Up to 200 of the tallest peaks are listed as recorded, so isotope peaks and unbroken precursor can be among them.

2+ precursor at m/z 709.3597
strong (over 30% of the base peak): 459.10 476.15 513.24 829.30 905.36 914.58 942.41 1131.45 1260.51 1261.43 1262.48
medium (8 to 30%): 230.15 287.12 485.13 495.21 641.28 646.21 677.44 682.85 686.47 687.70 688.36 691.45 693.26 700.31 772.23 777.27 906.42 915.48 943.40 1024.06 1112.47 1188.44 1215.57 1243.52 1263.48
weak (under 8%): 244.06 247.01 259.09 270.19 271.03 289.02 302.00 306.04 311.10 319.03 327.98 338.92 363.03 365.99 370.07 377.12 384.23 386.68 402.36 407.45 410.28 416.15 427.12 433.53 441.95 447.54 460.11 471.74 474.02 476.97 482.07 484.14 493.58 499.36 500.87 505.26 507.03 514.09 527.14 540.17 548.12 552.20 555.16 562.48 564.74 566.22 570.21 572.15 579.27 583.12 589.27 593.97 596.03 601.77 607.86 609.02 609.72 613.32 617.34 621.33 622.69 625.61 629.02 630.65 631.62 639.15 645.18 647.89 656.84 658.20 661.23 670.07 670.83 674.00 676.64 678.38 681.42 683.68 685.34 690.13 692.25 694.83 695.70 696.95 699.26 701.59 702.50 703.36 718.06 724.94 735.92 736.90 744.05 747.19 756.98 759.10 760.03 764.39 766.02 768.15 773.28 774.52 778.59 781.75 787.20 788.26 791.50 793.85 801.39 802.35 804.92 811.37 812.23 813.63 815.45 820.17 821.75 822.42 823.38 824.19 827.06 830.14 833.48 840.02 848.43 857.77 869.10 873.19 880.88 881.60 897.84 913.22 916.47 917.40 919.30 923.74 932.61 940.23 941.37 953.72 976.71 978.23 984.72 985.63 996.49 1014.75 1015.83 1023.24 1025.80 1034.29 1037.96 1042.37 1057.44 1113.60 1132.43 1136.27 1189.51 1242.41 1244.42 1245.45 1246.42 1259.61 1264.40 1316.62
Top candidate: [+229.1629]-GPEGAMGLPGM[+15.9949]R
ID confidence: 0.95
Other possibilities: n/a
PTMs: a TMT 6/10/11-plex tag on the N-terminus and oxidation on M11 | Calculated mass: 1416.7056 Da | Error: -0.6 ppm | Backbone bonds with an ion: 9 of 11 | Protein's organism: Homo sapiens | Measured neutral mass: 1416.705 Da
Fragment assignments:
259.09: a1
287.12: b1
384.23: b2
459.10: y4-NH3
460.11: y4-NH3 isotope
476.15: y4
476.97: y4 isotope
485.13: a3
495.21: b3-H2O
513.24: b3
514.09: b3 isotope
570.21: b4
589.27: y5
613.32: a5
641.28: b5
646.21: y6
700.31: precursor-H2O^2
772.23: b6
773.28: b6 isotope
777.27: y7
811.37: b7-H2O
812.23: b7-H2O isotope
829.30: b7
830.14: b7 isotope
848.43: y8
905.36: y9
906.42: y9 isotope
942.41: b8
943.40: b8 isotope
1131.45: y11
1132.43: y11 isotope
1215.57: a11
1243.52: b11
1244.42: b11 isotope

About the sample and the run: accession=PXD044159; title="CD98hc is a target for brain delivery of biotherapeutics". In terms of species, the sample is from Homo sapiens. The proteins were cleaved with trypsin. The fragmentation method was CID, and the measurements were made on Orbitrap Fusion. Fragment m/z values are accurate only to about 0.5.